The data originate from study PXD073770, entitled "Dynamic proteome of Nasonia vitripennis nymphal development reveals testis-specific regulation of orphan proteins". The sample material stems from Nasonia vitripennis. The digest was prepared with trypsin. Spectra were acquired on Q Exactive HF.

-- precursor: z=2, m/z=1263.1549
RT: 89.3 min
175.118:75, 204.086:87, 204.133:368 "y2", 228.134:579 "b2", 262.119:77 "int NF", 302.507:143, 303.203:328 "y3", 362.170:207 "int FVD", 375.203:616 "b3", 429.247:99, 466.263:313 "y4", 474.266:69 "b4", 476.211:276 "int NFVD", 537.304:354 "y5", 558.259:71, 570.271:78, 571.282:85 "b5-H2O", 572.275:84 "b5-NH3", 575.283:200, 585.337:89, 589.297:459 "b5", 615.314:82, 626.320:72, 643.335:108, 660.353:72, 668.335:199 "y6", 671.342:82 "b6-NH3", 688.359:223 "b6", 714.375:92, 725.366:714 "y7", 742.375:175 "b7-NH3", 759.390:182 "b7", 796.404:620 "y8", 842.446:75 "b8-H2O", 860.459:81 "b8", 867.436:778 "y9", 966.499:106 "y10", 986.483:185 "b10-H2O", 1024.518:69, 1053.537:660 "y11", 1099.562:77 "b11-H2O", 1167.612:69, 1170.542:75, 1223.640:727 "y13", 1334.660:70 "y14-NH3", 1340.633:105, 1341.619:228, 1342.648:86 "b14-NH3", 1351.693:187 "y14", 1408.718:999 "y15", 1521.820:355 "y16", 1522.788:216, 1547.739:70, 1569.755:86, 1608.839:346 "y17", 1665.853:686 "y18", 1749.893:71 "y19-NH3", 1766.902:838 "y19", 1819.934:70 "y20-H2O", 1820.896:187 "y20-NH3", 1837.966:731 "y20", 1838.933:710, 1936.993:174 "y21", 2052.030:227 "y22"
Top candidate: LNFVDVATGSLGQGLSVAAGMAYVGK (prob. 0.99)
Calculated mass: 2524.2996 Da
Precursor mass error: -1.7 ppm
Explained intensity: 83%
Bonds covered: 22 of 25